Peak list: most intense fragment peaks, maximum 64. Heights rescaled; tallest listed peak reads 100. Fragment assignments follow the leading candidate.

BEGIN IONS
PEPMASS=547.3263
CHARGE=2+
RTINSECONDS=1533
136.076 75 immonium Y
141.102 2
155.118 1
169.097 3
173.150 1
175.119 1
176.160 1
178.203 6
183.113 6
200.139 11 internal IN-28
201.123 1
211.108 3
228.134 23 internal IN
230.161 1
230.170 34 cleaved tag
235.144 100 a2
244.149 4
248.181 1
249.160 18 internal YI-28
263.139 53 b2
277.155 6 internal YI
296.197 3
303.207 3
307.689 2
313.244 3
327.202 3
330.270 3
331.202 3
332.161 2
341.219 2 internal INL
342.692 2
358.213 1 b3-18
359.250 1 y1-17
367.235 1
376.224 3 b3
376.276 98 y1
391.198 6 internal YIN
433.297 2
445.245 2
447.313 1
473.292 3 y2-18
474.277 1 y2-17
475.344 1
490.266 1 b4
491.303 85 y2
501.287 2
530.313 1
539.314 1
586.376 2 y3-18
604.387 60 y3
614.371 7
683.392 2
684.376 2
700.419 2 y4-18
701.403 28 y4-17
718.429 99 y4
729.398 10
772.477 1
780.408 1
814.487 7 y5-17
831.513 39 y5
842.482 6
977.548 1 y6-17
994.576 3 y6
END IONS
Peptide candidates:
1. VYINLDK[+229.1629] (99%)
Mods: a TMT 6/10/11-plex tag on K7
Precursor error: -0.1 ppm
Bonds covered: 6 of 6
Protein: NADH dehydrogenase [ubiquinone] iron-sulfur protein 6, mitochondrial (Ndufs6, P52503)
Residues: 91-97
Order taken from the database: none

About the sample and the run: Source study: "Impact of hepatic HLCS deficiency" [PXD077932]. The biological source of the sample is Mus musculus. The sample: run type: fraction series; material: liver; genotype: Hlcs floxed; time: 24 h fasted; tmt mix: eGFP-injected control and iCre-injected Hlcs liver knockout; fraction: 1. Proteolysis: trypsin. The instrument in this experiment was Orbitrap Fusion Lumos; ions were fragmented by HCD.